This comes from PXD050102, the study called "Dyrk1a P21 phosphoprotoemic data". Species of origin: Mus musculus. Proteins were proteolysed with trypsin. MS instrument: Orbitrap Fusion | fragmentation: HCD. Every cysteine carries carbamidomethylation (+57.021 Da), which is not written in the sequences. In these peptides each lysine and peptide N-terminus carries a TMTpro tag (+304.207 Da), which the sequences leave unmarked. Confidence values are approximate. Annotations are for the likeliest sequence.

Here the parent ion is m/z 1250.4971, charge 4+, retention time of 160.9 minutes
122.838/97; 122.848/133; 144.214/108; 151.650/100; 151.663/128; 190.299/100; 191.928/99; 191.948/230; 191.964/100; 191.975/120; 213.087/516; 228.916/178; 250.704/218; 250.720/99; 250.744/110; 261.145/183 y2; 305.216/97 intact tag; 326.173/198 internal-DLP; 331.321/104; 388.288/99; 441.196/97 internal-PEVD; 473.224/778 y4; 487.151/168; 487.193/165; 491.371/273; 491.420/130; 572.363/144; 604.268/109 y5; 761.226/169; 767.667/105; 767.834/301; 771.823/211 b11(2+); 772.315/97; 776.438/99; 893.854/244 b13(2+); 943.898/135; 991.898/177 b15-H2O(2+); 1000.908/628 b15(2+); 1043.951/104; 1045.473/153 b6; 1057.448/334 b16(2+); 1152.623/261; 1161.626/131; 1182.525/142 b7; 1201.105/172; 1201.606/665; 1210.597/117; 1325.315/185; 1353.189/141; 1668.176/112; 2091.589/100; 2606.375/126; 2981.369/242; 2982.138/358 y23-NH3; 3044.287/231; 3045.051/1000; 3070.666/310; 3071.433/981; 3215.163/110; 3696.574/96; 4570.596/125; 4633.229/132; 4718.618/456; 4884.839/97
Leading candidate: FSEMMDHMGGDEDVDLPEVDGADDDS[Phospho]QDS[Phospho]DDEKMPDLE 0.60
Observed mass: 4997.959 Da